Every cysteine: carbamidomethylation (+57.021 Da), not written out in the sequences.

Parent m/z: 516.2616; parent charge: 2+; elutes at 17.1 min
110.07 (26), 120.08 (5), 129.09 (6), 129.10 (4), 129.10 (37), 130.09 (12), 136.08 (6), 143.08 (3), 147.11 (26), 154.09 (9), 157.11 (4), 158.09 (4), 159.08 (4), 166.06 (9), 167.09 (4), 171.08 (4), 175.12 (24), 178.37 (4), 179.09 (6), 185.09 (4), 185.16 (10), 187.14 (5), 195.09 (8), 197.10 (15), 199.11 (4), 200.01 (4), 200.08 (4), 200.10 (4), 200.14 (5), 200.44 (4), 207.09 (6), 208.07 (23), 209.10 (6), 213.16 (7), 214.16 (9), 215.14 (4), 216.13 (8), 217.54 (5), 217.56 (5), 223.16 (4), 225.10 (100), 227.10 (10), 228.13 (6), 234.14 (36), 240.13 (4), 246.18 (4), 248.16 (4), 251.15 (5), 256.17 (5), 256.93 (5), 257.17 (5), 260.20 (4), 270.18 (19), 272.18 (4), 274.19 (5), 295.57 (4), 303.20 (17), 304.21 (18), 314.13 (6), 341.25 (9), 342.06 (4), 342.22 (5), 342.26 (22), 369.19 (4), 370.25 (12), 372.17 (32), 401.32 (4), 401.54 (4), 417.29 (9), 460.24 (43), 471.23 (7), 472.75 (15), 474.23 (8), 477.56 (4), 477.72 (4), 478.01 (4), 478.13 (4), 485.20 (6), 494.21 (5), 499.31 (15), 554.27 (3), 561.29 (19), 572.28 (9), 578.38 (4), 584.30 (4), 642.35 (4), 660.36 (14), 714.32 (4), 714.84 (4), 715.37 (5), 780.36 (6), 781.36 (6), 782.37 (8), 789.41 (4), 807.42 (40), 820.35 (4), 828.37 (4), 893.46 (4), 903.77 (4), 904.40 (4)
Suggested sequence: SHFVTPESK
Match probability: 0.99
PTMs: none; Bonds covered: 7 of 8; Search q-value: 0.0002; Protein match: Atp-dependent peptidase (A0A0F7SUQ3); Position in protein: 562-570; Organism: Phaffia rhodozyma; Neutral mass: 1030.509 Da; Stretches of unproven order: P6-E7
Peaks accounted for: 110.07: immonium H; 120.08: immonium F; 129.10: y_1-18; 130.09: y_1-17; 147.11: y_1; 197.10: a_2; 199.11: int. TP; 207.09: b_2-18; 216.13: y_2-18; 225.10: b_2; 227.10: int. PE; 234.14: y_2; 314.13: int. PES; 372.17: b_3; 460.24: y_4; 471.23: b_4; 472.75: y_8(2+); 554.27: b_5-18; 561.29: y_5; 572.28: b_5; 660.36: y_6; 780.36: b_7-18; 781.36: b_7-18 M+1; 789.41: y_7-18; 807.42: y_7

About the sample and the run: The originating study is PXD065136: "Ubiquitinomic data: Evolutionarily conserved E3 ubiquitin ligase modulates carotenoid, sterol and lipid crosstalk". This sample is of Phaffia rhodozyma origin. Enzyme used for proteolysis: trypsin. Data were collected with HCD fragmentation on Q Exactive HF-X.